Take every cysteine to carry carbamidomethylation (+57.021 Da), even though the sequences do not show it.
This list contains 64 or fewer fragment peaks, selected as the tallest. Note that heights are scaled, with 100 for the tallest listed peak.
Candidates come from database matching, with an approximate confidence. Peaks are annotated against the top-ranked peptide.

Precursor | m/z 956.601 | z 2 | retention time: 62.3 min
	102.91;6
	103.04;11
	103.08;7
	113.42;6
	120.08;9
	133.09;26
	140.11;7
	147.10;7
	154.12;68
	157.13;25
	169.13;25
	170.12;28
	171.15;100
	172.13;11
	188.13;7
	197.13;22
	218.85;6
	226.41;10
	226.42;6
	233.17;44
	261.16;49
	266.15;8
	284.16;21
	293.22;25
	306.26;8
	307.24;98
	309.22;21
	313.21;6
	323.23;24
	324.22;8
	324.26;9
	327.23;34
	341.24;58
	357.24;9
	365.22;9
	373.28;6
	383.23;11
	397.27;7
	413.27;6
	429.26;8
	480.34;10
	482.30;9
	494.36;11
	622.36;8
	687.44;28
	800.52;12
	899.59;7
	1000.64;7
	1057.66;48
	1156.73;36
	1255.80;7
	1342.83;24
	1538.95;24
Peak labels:
ion	m/z
Imm-F	120.08
a2	233.17
b2	261.16
internal PVS-H2O	266.15
internal PVS	284.16
y3	373.28
internal PVSV	383.23
internal PVSVV	482.30
y7	687.44
y8	800.52
y9	899.59
y10	1000.64
y11	1057.66
y12	1156.73
y13	1255.80
y14	1342.83
y16	1538.95
Peptide: FLLPVSVVGTVIGGTVLLK - near certain
Modified residues: none | Formula: C92H158N20O23 | Theoretical neutral mass: 1911.1809 Da | Intensity explained: 32% | Bond coverage: 11 of 18 | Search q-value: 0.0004 | Source protein: Retinol dehydrogenase 13 (Rdh13, Q8CEE7) | Residues: 4-22 | Species: Mus musculus | Observed mass: 1911.187 Da | Order not shown by the fragments: F1-L2, P4-V5, G13-V16, L17-K19

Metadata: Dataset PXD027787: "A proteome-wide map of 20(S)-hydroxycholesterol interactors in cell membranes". The sample is from Mus musculus. A biotinylated, photoreactive chemoproteomics probe mimicking the osteogenic oxysterol 20(S)-hydroxycholesterol was used to map its protein interactors in membranes of living mouse fibroblasts. Probe pulldowns with competition by 20(S)-hydroxycholesterol and related sterols were quantified by TMT multiplexing or label-free analysis. Sample details: strain: NIH3T3; material: cell lysate; extract: biotinylated 20(S)-hydroxycholesterol probe pulldown. Protein cleavage by trypsin. Fragmentation technique: HCD.